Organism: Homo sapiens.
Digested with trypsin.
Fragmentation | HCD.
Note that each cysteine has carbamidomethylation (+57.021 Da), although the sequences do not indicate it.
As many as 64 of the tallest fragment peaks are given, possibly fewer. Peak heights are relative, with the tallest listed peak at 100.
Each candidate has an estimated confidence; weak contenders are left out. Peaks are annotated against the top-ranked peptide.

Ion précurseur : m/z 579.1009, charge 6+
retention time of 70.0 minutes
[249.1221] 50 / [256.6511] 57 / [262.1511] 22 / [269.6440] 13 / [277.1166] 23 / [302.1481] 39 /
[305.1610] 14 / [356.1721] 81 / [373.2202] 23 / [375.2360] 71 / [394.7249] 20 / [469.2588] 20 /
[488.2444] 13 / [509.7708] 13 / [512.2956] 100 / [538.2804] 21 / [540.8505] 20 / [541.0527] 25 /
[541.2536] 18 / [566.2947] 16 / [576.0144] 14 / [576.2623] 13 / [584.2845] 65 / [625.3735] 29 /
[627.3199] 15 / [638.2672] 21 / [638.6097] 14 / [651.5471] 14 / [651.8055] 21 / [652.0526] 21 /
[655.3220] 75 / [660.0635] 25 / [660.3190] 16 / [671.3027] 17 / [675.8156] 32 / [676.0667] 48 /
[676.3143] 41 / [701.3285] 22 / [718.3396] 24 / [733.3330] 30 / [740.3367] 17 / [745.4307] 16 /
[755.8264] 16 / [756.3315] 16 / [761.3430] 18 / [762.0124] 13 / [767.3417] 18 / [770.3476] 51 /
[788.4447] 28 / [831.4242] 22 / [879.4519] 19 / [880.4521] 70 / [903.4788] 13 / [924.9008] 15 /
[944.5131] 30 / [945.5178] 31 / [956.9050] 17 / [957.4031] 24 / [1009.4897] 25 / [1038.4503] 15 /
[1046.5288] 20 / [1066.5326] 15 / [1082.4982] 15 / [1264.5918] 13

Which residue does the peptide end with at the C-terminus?
R, that is, arginine.

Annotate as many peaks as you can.
262.1511 y2 +SR, 375.2360 y3 +L, 512.2956 y4 +H, 256.6511 y4++, 625.3735 y5 +L, 788.4447 y6 +Y, 394.7249 y6++, 903.4788 y7 +D, 1066.5326 y8 +Y, 733.3330 y11++ +HDM(+15.99), 767.3417 y19+++, 356.1721 b3 +AHF, 469.2588 b4 +L, 584.2845 b5 +D, 655.3220 b6 +A, 770.3476 b7 +D, 1264.5918 y10-CH4SO, 701.3285 y11-CH4SO++, 576.2623 prec-NH3^6, 302.1481 int PGF, 538.2804 int PGFVH

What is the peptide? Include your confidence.
AHFLDADPGFVHSDGTISHHDM(+15.99)YDYLHLSR - 0.99

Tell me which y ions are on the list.
y2, y3, y4, y5, y6, y7, y8, y11 and y19.

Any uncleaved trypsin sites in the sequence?
No missed sites.

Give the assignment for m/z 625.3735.
The peak at m/z 625.3735 is assigned to y5, which represents the last 5 residues (LHLSR), charge 1+.

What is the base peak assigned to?
The identity of the m/z 512.2956 peak is y4: the last 4 residues (HLSR), charge 1+.